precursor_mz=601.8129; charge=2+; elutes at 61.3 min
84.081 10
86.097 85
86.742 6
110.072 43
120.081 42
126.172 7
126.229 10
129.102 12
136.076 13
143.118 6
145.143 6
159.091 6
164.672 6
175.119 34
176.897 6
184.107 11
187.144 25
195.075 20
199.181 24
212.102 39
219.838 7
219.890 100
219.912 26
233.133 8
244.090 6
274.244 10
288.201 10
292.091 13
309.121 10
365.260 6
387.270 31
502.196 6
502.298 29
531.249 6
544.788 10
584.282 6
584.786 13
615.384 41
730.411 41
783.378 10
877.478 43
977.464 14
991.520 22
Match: NPNFDLDVLR
P(correct): 99%
Monoisotopic mass: 1201.6091 Da; Error: +1.8 ppm; Share of listed intensity explained: 53%; Cleavages seen: 9 of 9; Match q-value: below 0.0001; Protein: Large ribosomal subunit protein uL29m (mRpL47, Q8T3V6); Protein positions: 235-244; Observed mass: 1201.611 Da
Fragment assignments:
84.081 10 ?
86.097 85 immonium L/I
86.742 6 ?
110.072 43 ?
120.081 42 immonium F
126.172 7 ?
126.229 10 ?
129.102 12 ?
136.076 13 ?
143.118 6 ?
145.143 6 ?
159.091 6 ?
164.672 6 ?
175.119 34 y1+
176.897 6 ?
184.107 11 a2+
187.144 25 ?
195.075 20 b2-NH3+
199.181 24 ?
212.102 39 b2+
219.838 7 ?
219.890 100 ?
219.912 26 ?
233.133 8 ?
244.090 6 ?
274.244 10 ?
288.201 10 y2+
292.091 13 ?
309.121 10 b3-NH3+
365.260 6 ?
387.270 31 y3+
502.196 6 ?
502.298 29 y4+
531.249 6 ?
544.788 10 y9++
584.282 6 ?
584.786 13 ?
615.384 41 y5+
730.411 41 y6+
783.378 10 ?
877.478 43 y7+
977.464 14 ?
991.520 22 y8+

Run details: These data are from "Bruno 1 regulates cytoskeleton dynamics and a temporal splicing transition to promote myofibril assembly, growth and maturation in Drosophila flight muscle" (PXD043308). Species of origin: Drosophila melanogaster. The study examines how the CELF family RNA-binding protein Bruno 1 (Bru1) controls myofibril assembly, growth and maturation and a developmental splicing transition in Drosophila indirect flight muscle. Whole-proteome label-free mass spectrometry compared control (w1118) and bru1 mutant (bru1M2) flight muscle at 72 h after puparium formation and in 1-day adults, with 4 biological replicates per genotype, alongside mRNA-Seq. Recorded for this sample: material: flight muscle. The peptides come from proteins digested with trypsin. Spectra from Q Exactive HF, fragmentation method HCD.